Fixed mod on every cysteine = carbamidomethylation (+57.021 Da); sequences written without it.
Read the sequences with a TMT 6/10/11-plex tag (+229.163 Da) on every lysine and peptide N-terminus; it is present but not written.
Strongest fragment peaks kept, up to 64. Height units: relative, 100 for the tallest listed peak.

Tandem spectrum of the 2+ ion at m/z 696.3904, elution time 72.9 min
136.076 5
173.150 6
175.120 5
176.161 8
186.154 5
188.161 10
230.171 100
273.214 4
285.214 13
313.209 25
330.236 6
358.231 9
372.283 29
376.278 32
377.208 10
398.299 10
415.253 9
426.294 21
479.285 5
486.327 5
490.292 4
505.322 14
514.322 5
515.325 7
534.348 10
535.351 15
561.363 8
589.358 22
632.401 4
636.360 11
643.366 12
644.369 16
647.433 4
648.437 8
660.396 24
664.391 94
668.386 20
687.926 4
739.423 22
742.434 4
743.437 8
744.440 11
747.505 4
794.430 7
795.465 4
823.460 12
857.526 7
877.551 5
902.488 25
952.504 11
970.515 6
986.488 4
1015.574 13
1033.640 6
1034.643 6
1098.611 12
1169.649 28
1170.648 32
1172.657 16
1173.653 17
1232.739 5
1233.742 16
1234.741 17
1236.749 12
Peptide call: M[+15.9949]IYAYEK
P(correct): 0.99
Modifications: oxidation on M1
Calculated monoisotopic mass: 1390.7572 Da
Bonds covered: 6 of 6
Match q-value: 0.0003
Protein's organism: Desulfitobacterium hafniense
Cleavage: one end was not made by the enzyme
Order not fixed by the main ion series: none
Identified fragments:
136.076 5 imm. Y
173.150 6 unassigned
175.120 5 unassigned
176.161 8 unassigned
186.154 5 unassigned
188.161 10 unassigned
230.171 100 tag ion
273.214 4 unassigned
285.214 13 unassigned
313.209 25 unassigned
330.236 6 unassigned
358.231 9 unassigned
372.283 29 unassigned
376.278 32 y1
377.208 10 b1
398.299 10 unassigned
415.253 9 unassigned
426.294 21 b2-64
479.285 5 unassigned
486.327 5 unassigned
490.292 4 b2
505.322 14 y2
514.322 5 unassigned
515.325 7 unassigned
534.348 10 unassigned
535.351 15 unassigned
561.363 8 unassigned
589.358 22 b3-64
632.401 4 unassigned
636.360 11 unassigned
643.366 12 unassigned
644.369 16 unassigned
647.433 4 unassigned
648.437 8 unassigned
660.396 24 b4-64
664.391 94 prec-64^2+
668.386 20 y3
687.926 4 unassigned
739.423 22 y4
742.434 4 unassigned
743.437 8 unassigned
744.440 11 unassigned
747.505 4 unassigned
794.430 7 unassigned
795.465 4 unassigned
823.460 12 b5-64
857.526 7 unassigned
877.551 5 unassigned
902.488 25 y5
952.504 11 b6-64
970.515 6 unassigned
986.488 4 unassigned
1015.574 13 y6
1033.640 6 unassigned
1034.643 6 unassigned
1098.611 12 unassigned
1169.649 28 unassigned
1170.648 32 unassigned
1172.657 16 unassigned
1173.653 17 unassigned
1232.739 5 unassigned
1233.742 16 unassigned
1234.741 17 unassigned
1236.749 12 unassigned

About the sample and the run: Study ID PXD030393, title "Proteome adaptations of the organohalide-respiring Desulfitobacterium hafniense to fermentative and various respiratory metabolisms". The sample was taken from Desulfitobacterium hafniense DCB-2. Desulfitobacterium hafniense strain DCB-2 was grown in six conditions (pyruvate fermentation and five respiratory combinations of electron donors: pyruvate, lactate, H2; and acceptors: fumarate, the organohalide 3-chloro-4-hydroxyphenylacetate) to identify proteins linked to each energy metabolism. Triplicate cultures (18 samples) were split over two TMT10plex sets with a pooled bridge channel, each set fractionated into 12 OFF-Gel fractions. Conditions of this sample: strain: DCB-2; material: cells; extract: OFF-Gel peptide fraction; fraction: 07. Digested with trypsin. Acquisition: HCD on Orbitrap Fusion Lumos.